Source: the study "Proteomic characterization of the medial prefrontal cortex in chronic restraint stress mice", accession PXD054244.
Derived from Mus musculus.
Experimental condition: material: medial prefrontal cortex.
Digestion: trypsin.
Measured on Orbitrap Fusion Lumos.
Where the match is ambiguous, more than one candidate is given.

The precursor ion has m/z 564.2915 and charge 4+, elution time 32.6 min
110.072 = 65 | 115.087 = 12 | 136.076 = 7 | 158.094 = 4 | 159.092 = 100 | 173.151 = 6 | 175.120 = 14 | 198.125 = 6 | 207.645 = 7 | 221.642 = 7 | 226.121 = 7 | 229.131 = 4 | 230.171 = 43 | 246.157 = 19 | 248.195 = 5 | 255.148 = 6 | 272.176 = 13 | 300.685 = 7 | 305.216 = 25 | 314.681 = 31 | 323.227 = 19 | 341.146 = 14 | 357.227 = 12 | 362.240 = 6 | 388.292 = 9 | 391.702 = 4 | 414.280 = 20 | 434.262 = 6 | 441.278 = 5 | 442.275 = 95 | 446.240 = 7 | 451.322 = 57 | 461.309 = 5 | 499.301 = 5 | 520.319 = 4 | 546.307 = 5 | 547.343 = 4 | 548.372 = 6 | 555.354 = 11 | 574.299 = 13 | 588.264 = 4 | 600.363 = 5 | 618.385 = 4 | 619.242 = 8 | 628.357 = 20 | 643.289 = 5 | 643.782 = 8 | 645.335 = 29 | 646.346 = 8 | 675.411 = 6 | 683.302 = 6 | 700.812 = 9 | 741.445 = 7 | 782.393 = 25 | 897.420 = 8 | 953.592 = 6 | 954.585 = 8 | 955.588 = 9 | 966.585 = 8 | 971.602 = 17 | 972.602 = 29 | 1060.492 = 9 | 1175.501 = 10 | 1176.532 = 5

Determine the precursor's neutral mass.
Subtract 1.00728 from the m/z and multiply the result by 4: 2253.137 Da.

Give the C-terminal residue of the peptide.
R (arginine).

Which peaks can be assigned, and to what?
159.092: immonium W, 442.275: b1, 110.072: immonium H, 314.681: b2^2, 645.335: y6, 782.393: y7, 305.216: intact tag, 414.280: a1, 628.357: b2, 246.157: y2, 341.146: internal PQD, 175.120: y1, 574.299: y5, 1175.501: y10, 1060.492: y9, 700.812: y12^2, 897.420: y8, 643.782: y11-NH3^2, 619.242: internal PQDYD, 226.121: internal PQ, 221.642: b1^2, 136.076: immonium Y, 741.445: b3, 446.240: y4, 198.125: internal PQ-CO, 643.289: y11-H2O^2, 600.363: a2, 391.702: y7^2, 229.131: y2-NH3, 588.264: y10^2, 158.094: y1-NH3

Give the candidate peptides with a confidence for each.
[TMTpro]-HWILPQDYDHAQAEAR
How sure: 0.99
Alternatives: none in contention